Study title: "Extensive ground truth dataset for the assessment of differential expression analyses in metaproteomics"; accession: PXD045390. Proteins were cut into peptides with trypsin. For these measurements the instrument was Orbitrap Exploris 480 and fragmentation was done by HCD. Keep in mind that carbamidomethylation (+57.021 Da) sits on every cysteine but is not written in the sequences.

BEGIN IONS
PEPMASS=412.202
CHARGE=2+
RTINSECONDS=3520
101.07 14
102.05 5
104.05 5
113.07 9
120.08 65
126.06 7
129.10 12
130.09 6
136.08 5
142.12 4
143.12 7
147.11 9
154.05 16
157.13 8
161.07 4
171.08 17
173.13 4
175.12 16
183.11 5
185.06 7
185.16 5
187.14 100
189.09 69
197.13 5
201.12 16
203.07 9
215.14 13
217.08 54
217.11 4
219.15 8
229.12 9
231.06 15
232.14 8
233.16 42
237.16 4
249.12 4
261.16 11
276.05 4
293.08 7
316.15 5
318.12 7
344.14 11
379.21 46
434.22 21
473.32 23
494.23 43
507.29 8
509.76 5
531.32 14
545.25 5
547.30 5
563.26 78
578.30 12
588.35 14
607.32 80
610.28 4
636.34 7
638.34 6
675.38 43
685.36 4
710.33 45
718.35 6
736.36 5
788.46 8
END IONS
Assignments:
y1 +R	175.12
y2 +G	232.14
y3 +F	379.21
y4 +D	494.23
y5 +L	607.32
y6 +E	736.36
b2 +SE	217.08
y6-H2O	718.35
a2	189.09
imm E	102.05
imm F	120.08
Interpretation: SELDFGR (very high)
PTMs: none; Matched intensity: 36%; Cleavages seen: 6 of 6; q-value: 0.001; Precursor neutral mass: 822.389 Da; Order taken from the database: none
Further peaks fit a co-eluting peptide: TLDDLSDIRGK, 3+, precursor 411.55. Ions: y1 147.11, b2 215.14, y4 473.32, y5 588.35, y6 675.38, y7 788.46